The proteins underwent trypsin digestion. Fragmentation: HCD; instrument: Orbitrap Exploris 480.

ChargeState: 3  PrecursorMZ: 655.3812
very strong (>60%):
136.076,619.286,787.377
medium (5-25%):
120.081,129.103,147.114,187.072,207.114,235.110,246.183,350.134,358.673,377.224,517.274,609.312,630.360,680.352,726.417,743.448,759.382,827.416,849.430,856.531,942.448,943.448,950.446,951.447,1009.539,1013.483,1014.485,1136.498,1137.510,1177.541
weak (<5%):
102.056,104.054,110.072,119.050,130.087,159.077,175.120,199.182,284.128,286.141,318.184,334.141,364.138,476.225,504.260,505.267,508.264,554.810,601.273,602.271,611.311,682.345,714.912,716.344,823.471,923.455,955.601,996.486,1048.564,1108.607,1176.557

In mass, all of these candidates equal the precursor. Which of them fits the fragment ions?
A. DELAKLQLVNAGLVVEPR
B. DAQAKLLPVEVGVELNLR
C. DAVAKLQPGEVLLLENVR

C, that is, DAVAKLQPGEVLLLENVR. b and y ions that find a matching peak: 1 for A, 3 for B and 14 for C.

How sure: 99%
Explained peaks:
y5 630.360
y6 743.448
y7 856.531
y4 517.274
b7 726.417
b10 1009.539
b2 187.072
y1 175.120
b10^2+ 505.267
b11 1108.607
a2 159.077
b3 286.141
b11^2+ 554.810
y8 955.601
immonium E 102.056
b8 823.471
Probable co-eluting peptide: RFEADPAYADFATMMVK/3 at m/z 654.98, with y1 147.114, y2 246.183, y3 377.224, b4 504.260, y4 508.264, y5 609.312, b5 619.286, y6 680.352, b6 716.344, b7 787.377, y7 827.416, y8 942.448, b8 950.446, y9 1013.483, y10 1176.557